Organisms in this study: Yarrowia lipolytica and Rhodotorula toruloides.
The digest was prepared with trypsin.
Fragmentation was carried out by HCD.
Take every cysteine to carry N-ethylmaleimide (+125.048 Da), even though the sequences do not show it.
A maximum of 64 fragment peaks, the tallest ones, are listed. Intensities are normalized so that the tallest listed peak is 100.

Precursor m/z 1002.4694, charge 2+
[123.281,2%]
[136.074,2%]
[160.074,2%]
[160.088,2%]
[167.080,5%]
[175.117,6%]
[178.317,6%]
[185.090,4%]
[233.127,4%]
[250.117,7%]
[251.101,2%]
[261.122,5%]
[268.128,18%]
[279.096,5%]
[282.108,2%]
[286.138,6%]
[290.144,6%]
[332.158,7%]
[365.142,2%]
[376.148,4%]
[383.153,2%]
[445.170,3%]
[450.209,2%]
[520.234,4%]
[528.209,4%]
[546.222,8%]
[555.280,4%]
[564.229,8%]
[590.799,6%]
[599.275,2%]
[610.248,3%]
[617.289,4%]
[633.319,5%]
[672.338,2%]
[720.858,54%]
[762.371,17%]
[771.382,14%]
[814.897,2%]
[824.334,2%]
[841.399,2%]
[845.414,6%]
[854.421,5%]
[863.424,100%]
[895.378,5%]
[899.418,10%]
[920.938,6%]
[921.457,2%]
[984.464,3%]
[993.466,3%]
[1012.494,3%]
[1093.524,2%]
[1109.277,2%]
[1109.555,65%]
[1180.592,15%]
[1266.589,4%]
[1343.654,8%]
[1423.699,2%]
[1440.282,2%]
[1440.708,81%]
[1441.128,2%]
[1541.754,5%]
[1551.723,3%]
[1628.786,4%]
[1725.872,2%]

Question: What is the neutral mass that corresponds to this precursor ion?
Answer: Multiplying (m/z − 1.00728) by 2 gives a neutral mass of 2002.924 Da.

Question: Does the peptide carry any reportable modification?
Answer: No, none to report.

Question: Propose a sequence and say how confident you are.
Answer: YDPSTPYAPIHEITEDR
Confidence in the match: high
Alternatives: none

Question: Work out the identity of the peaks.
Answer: {"imm(Y)": 136.074, "internal PS-H2O": 167.080, "y1": 175.117, "internal PS": 185.090, "internal PY-CO": 233.127, "a2": 251.101, "internal PY": 261.122, "internal PST-H2O": 268.128, "b2": 279.096, "internal PST": 286.138, "y2": 290.144, "internal PYA": 332.158, "b3": 376.148, "b4-H2O": 445.170, "y4": 520.234, "b5-H2O": 546.222, "y9^2": 555.280, "b5": 564.229, "y10^2": 590.799, "internal PSTPYA": 617.289, "y5": 633.319, "y11^2": 672.338, "y12^2": 720.858, "y13^2": 771.382, "y14^2": 814.897, "y15-H2O^2": 854.421, "y15^2": 863.424, "b8": 895.378, "y7": 899.418, "y16^2": 920.938, "precursor-H2O^2": 993.466, "y8": 1012.494, "y9": 1109.555, "y10": 1180.592, "y11": 1343.654, "y12": 1440.708, "y13": 1541.754, "y14": 1628.786}

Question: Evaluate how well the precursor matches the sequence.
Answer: Theoretical m/z = 1002.4709, thus error = -1.5 ppm.

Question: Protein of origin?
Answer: Fatty acid synthase subunit alpha (FAS1, A0A2Z6EZ44, Rhodotorula toruloides), residues 45 to 61 (not unique: other genes encoding it, 2).